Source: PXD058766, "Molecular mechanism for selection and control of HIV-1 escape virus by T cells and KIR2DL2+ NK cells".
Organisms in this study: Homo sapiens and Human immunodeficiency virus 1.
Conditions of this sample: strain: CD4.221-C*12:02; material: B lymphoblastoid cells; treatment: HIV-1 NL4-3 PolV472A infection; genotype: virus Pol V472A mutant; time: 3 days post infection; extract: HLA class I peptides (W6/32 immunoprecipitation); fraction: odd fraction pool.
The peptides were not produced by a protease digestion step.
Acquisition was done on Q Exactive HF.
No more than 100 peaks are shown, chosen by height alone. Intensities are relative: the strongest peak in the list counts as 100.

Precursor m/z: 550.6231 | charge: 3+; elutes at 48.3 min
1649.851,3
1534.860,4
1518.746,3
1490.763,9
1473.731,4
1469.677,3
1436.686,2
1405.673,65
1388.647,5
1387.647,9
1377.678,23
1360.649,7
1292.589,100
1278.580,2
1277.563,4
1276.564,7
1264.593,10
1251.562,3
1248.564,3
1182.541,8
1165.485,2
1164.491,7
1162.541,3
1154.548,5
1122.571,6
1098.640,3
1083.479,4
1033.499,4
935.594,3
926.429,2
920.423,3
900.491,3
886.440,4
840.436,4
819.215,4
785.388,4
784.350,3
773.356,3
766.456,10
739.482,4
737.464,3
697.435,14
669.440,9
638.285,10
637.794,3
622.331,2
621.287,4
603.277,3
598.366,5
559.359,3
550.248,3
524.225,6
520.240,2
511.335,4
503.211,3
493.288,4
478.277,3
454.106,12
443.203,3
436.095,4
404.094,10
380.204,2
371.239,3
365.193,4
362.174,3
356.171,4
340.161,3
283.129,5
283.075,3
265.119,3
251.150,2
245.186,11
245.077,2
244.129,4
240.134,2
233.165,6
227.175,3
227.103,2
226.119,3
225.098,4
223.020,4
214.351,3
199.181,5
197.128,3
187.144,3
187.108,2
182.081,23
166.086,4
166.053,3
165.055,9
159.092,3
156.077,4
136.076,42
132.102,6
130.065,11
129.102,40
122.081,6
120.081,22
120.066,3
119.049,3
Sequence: KDEFTYEKGGHLIL
ID confidence: confident
Alternative assignments: nothing close
Chemical formula: C76H116N18O23 | Calculated monoisotopic mass: 1648.8461 Da | Error: +0.8 ppm | Intensity explained: 48% | Bonds covered: 8 of 13 | Protein: E3 ubiquitin-protein ligase RNF13 (RNF13, O43567) | Protein positions: 159-172 | Species: Homo sapiens | Neutral mass: 1648.847 Da | Residues the ladder does not order: K1-D2, E3-F4, K8-H11
Peak annotations: 120.081 -> imm(F), 132.102 -> y1, 136.076 -> imm(Y), 226.119 -> b2-H2O, 227.103 -> b2-NH3, 227.175 -> y2-H2O, 244.129 -> b2, 245.077 -> int DE, 245.186 -> y2, 251.150 -> int HL, 265.119 -> int TY, 365.193 -> int GGHL, 380.204 -> int KGGH, 503.211 -> b4-NH3, 520.240 -> b4, 603.277 -> b5-H2O, 621.287 -> b5, 637.794 -> b11-H2O++, 638.285 -> b11-NH3++, 737.464 -> y7, 784.350 -> b6, 1264.593 -> a11, 1292.589 -> b11, 1377.678 -> a12, 1405.673 -> b12, 1490.763 -> a13, 1518.746 -> b13, 1649.851 -> precursor